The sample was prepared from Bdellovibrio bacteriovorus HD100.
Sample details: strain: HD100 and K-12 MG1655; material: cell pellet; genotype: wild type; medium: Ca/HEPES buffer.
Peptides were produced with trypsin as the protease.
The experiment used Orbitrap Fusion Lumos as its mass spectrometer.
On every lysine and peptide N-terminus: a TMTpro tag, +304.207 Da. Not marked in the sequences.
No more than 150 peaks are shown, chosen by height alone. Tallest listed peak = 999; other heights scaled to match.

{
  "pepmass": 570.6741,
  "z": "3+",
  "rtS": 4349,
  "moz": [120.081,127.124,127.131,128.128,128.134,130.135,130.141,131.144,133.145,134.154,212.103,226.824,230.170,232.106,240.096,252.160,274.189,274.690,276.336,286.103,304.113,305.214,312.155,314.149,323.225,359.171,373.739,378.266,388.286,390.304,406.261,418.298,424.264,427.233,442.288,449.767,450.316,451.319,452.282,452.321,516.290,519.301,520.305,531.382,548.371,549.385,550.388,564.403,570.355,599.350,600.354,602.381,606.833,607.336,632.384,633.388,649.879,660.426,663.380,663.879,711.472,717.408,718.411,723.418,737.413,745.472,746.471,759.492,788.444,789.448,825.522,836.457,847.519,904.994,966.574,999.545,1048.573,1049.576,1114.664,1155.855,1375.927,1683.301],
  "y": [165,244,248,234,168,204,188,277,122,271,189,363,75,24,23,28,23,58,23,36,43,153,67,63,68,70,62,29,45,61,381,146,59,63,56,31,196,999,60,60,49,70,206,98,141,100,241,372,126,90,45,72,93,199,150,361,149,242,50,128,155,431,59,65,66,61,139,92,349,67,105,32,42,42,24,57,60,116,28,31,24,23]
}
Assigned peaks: y1 (451.319), y2 (564.403), y3 (711.472), b1 (406.261), b3 (602.381), b4 (717.408), b5 (788.444), b7 (999.545), y2-17^2 (274.189), a1 (378.266), internal PVD (312.155), internal PNF (359.171), F immonium (120.081), intact tag (305.214), tag reporter (127.124), tag reporter (127.131), tag reporter (128.128), tag reporter (128.134), tag reporter (130.135), tag reporter (130.141), tag reporter (131.144), tag reporter (133.145), tag reporter (134.154), y1 13C (452.321), b4 13C (718.411), b5 13C (789.448)
Top candidate: TPVDAPNFLK (99%)
Modified residues: only the fixed ones
Chemical formula: C67[13C]14H130N14[15N]4O21
Calculated mass: 1709.0009 Da
Error: -0.3 ppm
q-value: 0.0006
Organism: Bdellovibrio bacteriovorus
Precursor neutral mass: 1709.000 Da
Order taken from the database: P2-V3, P6-N7
Likely interfering peptide: SQLLTSDLVK, 3+, precursor 571.35. Ions: b2 (520.305), y2 (550.388), b3 (633.388), b4 (746.471), b5 (847.519), y6 (966.574), b7 (1049.576)